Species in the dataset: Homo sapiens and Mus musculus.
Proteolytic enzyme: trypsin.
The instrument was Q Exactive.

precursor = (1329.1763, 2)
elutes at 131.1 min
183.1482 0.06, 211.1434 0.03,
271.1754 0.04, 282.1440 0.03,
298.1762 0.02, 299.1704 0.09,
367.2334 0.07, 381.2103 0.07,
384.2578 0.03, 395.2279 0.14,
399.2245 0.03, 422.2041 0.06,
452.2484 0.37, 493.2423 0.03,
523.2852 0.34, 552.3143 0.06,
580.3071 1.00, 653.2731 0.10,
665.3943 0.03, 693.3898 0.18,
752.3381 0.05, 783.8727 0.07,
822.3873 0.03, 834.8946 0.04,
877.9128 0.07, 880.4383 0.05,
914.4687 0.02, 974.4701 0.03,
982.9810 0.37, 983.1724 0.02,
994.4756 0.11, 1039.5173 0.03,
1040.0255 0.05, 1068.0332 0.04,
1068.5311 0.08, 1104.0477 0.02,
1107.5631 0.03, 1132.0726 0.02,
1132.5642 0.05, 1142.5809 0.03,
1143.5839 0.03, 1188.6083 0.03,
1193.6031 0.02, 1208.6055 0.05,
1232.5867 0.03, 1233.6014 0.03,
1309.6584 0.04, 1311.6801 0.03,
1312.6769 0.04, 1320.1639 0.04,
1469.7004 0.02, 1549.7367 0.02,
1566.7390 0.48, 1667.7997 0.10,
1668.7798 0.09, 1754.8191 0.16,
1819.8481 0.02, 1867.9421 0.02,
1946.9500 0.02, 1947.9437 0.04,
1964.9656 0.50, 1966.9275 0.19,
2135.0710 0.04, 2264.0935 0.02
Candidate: (-17.03)-QAVLGAGLPISTPC(+57.02)TTINKVC(+57.02)ASGMK - firm
Mods: cyclisation to pyroglutamate on the N-terminus, carbamidomethylation on C14 and carbamidomethylation on C21
Calculated monoisotopic mass: 2656.3387 Da
Explained intensity: 85%
Bond coverage: 19 of 25
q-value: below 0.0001
Protein: Acetyl-CoA acetyltransferase, mitochondrial (ACAT1, P24752)
Taxon: Homo sapiens
Observed mass: 2656.338 Da
Identified fragments: b7 at 580.3071 | y18 at 1964.9656 | y14 at 1566.7390 | y18 2+ at 982.9810 | b5 at 452.2484 | b6 at 523.2852 | b8 at 693.3898 | y16 at 1754.8191 | b4 at 395.2279 | y9 at 994.4756 | y15 at 1667.7997 | y6 at 653.2731 | int(LGAG) at 299.1704 | y20 2+ 13C at 1068.5311 | a4 at 367.2334 | y16 2+ at 877.9128 | y14 2+ at 783.8727 | y4 at 422.2041 | int(LP-CO) at 183.1482 | a7 at 552.3143 | y7 at 752.3381 | y11 at 1208.6055 | y19 2+ 13C at 1040.0255 | y8 at 880.4383 | y18-NH3 at 1947.9437 | precursor-H2O 2+ at 1320.1639 | y20 2+ at 1068.0332 | y20 at 2135.0710 | y12 at 1309.6584 | y5 at 493.2423 | int(PIST) at 399.2245 | int(LP) at 211.1434 | y23 2+ at 1188.6083 | y19 2+ at 1039.5173 | y10 at 1107.5631 | b3 at 282.1440 | y18-NH3 2+ at 974.4701 | a8 at 665.3943 | y18-H2O at 1946.9500 | y13 at 1469.7004 | int(PIS) at 298.1762 | y22 2+ at 1132.0726